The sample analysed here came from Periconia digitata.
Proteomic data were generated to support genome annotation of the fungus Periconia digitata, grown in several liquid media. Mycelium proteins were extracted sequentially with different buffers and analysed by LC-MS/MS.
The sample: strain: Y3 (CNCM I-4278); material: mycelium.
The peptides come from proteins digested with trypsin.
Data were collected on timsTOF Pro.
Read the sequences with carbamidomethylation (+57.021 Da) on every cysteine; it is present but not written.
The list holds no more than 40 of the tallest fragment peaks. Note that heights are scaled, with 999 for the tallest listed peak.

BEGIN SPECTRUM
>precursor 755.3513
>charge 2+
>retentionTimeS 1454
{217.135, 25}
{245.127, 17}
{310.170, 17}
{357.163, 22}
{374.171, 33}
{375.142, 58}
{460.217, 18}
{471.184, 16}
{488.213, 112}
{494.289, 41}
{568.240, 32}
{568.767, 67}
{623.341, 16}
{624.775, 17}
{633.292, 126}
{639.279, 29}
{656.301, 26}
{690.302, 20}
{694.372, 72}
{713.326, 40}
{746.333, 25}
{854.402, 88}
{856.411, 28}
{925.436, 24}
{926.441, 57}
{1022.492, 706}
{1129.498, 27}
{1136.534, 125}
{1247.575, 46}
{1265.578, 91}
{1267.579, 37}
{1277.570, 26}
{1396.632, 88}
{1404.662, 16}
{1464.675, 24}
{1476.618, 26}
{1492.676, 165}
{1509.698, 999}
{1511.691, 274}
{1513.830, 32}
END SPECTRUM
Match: IMENPACAEIAYK (99%)
Monoisotopic mass: 1508.7003 Da; Matched intensity: 78%; Cleavages seen: 11 of 12; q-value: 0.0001; Source protein: Clathrin heavy chain (PDIGIT_LOCUS14676, A0A9W4XRF2); Position in protein: 346-358; Precursor neutral mass: 1508.688 Da; Residues whose order the peaks leave open: Y12-K13
Assigned peaks: [(310.170, "y2+ +YK"), (494.289, "y4+ +IA"), (623.341, "y5+ +E"), (694.372, "y6+ +A"), (854.402, "y7+ +C"), (925.436, "y8+ +A"), (1022.492, "y9+ +P"), (1136.534, "y10+ +N"), (568.767, "y10++"), (1265.578, "y11+ +E"), (633.292, "y11++"), (1396.632, "y12+ +M"), (245.127, "b2+ +IM"), (374.171, "b3+ +E"), (488.213, "b4+ +N"), (656.301, "b6+ +PA"), (1129.498, "b10+"), (1247.575, "y11-H2O+"), (624.775, "y11-NH3++"), (690.302, "y12-NH3++"), (471.184, "b4-NH3+"), (568.240, "b5-NH3+"), (639.279, "b6-NH3+"), (217.135, "a2+"), (460.217, "a4+"), (1509.698, "precursor+")]